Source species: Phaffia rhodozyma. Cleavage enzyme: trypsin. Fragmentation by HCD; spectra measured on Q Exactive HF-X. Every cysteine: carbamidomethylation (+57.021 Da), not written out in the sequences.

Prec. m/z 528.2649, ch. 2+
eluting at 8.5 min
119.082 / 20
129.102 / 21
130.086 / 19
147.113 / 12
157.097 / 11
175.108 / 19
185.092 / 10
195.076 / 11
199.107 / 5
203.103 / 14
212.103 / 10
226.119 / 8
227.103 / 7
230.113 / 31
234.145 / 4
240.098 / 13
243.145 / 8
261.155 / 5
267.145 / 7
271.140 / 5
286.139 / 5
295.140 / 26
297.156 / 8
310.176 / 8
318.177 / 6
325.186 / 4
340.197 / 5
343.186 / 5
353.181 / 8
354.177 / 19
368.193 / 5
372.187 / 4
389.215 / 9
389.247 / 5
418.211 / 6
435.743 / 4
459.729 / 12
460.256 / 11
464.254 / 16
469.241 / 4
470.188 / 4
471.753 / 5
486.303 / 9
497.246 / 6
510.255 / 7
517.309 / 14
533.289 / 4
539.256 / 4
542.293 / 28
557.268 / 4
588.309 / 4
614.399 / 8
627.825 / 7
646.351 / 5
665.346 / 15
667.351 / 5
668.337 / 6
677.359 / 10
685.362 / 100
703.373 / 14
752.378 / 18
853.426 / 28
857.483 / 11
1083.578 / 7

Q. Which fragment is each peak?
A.
129.102  y1-H2O+
130.086  y1-NH3+
147.113  y1+
175.108  a2+
185.092  b2-H2O+
203.103  b2+
234.145  y2+
286.139  b3-H2O+
418.211  y9-H2O++
665.346  y7+
752.378  y8+
853.426  y9+

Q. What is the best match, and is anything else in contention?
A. TTTSGSSSLSK
Confidence in the match: almost certain
Probably mixed in: TQVGNPEGADKPNKK (3+, m/z 528.28): b2+ 230.113, y4+ 486.303, y5+ 614.399, y8+ 857.483, y10+ 1083.578